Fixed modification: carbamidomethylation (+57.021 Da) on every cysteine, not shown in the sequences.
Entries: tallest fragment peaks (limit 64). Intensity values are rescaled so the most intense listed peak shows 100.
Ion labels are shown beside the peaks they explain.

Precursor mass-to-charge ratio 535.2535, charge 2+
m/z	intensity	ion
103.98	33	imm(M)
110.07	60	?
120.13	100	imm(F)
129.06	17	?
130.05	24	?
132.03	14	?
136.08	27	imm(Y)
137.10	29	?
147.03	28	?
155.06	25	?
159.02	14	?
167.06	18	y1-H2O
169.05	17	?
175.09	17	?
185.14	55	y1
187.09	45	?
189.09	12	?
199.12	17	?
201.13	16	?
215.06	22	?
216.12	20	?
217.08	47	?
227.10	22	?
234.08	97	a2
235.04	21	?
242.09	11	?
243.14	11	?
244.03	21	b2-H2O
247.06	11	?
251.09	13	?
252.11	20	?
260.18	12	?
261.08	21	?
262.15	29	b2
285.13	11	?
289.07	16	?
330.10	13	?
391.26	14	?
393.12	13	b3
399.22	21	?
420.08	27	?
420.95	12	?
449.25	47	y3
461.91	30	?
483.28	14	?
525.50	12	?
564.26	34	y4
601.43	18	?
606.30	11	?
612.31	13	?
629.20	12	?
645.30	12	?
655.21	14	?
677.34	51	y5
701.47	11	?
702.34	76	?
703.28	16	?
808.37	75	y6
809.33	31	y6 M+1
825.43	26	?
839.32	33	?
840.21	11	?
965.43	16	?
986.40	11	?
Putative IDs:
1) NFMIDTYR(+10) (prob. 0.99)
Modifications: a heavy SILAC label on R8; Monoisotopic mass: 1068.4938 Da; Precursor error: -1.2 ppm; Bonds covered: 5 of 7; Order not shown by the fragments: N1-F2, T6-Y7

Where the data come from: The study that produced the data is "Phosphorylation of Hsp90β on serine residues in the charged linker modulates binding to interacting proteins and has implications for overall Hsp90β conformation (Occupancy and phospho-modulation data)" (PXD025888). Sample origin: Homo sapiens. The spectra were recorded on Orbitrap Fusion. MS2 resolution: low (0.5 m/z tolerance).